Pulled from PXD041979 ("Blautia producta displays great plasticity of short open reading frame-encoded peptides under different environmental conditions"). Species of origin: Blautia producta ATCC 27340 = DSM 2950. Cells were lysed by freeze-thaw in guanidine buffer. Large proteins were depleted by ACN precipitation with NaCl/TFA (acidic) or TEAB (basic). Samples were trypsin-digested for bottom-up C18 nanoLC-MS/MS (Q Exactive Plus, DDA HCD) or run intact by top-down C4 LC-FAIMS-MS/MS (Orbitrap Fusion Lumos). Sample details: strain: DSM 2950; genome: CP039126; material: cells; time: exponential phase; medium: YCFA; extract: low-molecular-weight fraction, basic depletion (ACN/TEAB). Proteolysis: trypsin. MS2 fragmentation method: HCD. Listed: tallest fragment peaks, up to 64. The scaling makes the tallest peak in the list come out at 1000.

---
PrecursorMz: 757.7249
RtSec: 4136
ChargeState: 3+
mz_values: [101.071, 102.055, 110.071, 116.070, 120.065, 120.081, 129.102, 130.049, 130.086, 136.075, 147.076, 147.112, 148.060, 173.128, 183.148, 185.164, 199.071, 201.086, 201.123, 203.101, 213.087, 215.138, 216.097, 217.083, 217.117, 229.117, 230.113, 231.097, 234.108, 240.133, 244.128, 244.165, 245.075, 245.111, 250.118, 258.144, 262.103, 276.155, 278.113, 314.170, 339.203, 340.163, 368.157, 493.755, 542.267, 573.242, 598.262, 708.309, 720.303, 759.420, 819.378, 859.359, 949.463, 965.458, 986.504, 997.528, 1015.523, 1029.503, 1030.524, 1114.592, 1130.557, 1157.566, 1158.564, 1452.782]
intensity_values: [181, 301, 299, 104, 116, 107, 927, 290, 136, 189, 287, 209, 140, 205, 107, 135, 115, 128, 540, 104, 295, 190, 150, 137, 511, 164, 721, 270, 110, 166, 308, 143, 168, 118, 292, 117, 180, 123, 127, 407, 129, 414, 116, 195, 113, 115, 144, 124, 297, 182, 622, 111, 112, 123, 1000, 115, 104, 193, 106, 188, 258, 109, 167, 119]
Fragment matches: 147.11 (y1 +K) | 276.16 (y2 +E) | 986.50 (y8) | 493.76 (y8^2) | 1114.59 (y9 +K) | 1452.78 (y12 +PLQ) | 997.53 (y17^2) | 278.11 (b2 +NY) | 573.24 (b5 +SAH) | 720.30 (b6 +F) | 819.38 (b7 +V) | 1029.50 (b9 +PL) | 1157.57 (b10 +Q) | 129.10 (y1-18) | 130.09 (y1-17) | 258.14 (y2-18) | 250.12 (a2) | 339.20 (int PLQ) | 101.07 (immonium Q) | 102.06 (immonium E) | 110.07 (immonium H) | 120.08 (immonium F) | 136.08 (immonium Y)
Peptide: NYSAHFVPLQKPLEEEIEK (99%)
Calculated monoisotopic mass: 2270.1583 Da; Precursor mass error: -2.4 ppm; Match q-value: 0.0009; Protein: Lipase (GXM18_12920, A0ABX6J8A8); Species: Blautia producta; Measured neutral mass: 2270.153 Da; Residues the ladder does not order: N1-Y2, S3-H5, P8-L9, P12-I17